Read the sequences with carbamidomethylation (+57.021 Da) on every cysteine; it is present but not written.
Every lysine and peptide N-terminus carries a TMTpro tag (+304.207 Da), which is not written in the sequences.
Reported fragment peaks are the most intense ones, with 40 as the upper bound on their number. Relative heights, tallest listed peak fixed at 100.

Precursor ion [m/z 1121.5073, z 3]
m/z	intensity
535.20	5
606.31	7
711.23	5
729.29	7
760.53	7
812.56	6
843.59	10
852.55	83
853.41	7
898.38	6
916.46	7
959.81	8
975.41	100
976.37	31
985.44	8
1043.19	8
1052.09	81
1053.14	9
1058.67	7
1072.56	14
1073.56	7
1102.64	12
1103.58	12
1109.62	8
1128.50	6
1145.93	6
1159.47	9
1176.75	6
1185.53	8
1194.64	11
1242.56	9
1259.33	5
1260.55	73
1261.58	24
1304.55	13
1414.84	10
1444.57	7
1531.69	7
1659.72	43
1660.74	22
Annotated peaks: 535.20 [y5], 606.31 [y6 +A], 975.41 [y10], 1103.58 [y11 +Q], 1304.55 [y14 +GGS], 760.53 [y16^2 +SQ], 852.55 [y18^2 +PS], 916.46 [y19^2 +Q], 959.81 [y20^2 +S], 1052.09 [y22^2 +PS], 1102.64 [y23^2 +T], 1145.93 [y24^2 +S], 898.38 [b7], 985.44 [b8 +S], 1072.56 [b9 +S], 1159.47 [b10 +S], 1260.55 [b11 +T], 1444.57 [b13 +PS], 1531.69 [b14 +S], 1659.72 [b15 +Q], 1058.67 [b20^2], 1194.64 [b23^2 +GSQ], 1414.84 [b28^2], 843.59 [y18-H2O^2], 1242.56 [b11-H2O], 1185.53 [b23-H2O^2], 976.37 [y10 M+1], 1073.56 [b9 M+1], 1261.58 [b11 M+1], 1660.74 [b15 M+1]
Best match: TSSGSSSSSSTPSSQPSSQGGSQPGSQAGSSER
Match probability: 90%
Precursor mass error: -1.8 ppm; Explained intensity: 91%; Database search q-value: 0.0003; From protein: TRAF2 and NCK-interacting protein kinase (TNIK, Q9UKE5); Location: 725-757; Precursor neutral mass: 3361.500 Da; Order not shown by the fragments: T1-S7, P12-S13, P16-S17, S18-Q19, G21-S22, P24-Q27, G29-R33

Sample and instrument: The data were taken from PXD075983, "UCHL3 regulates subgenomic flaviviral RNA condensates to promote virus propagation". The sample was sourced from Homo sapiens. The sample: strain: HEK293; material: streptavidin pulldown of cell lysate; extract: biotinylated proteins (BASU proximity labelling, streptavidin enrichment); mixed conditions: ZIKV sfRNA-BoxB or control RNA motif, Zika virus or mock infection. Proteins were proteolysed with trypsin. The instrument was Q Exactive HF, and the fragmentation method was CID. Fragment masses are of low resolution, good to about 0.5 m/z.